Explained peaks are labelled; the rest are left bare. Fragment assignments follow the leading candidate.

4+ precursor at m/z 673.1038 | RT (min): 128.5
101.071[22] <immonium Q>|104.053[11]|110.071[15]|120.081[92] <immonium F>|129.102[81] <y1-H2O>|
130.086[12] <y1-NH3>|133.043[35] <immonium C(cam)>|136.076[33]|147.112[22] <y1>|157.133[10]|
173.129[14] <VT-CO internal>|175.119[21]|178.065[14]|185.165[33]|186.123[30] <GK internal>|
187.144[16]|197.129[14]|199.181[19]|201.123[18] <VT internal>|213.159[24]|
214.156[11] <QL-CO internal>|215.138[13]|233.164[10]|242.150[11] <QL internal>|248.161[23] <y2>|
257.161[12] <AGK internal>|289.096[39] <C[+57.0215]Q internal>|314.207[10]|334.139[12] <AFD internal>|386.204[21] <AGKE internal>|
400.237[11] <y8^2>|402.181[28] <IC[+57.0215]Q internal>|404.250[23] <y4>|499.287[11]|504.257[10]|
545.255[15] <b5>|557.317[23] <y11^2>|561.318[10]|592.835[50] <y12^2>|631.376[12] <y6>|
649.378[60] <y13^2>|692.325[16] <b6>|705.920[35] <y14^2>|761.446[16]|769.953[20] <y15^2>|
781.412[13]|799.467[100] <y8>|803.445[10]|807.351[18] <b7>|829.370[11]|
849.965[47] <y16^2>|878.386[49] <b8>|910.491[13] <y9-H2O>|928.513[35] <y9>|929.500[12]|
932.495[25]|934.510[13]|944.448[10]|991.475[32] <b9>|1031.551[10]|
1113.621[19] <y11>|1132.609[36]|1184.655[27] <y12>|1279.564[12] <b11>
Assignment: SKEEAFDAIC[+57.0215]QLIAGKEPANIGVTK
Estimated probability: 0.99
Mods: carbamidomethylation on C10
Monoisotopic mass: 2688.3793 Da
Mass error: +2.5 ppm
Backbone bonds with an ion: 16 of 24
Protein: Tubulin polymerization-promoting protein family member 3 (Tppp3, Q9CRB6)
Position in protein: 91-115
Species: Mus musculus
Measured neutral mass: 2688.386 Da
Order not fixed by the main ion series: S1-A5, G15-K16, P18-A19, N20-I21, G22-V23

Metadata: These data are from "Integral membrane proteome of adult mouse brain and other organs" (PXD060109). Organism of origin: Mus musculus. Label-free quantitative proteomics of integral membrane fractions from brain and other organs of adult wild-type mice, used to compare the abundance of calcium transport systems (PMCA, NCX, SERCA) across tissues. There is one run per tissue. Sample conditions: genotype: wild type; material: forebrain; extract: integral membrane fraction (carbonate-extracted); time: adult. For digestion, trypsin was used.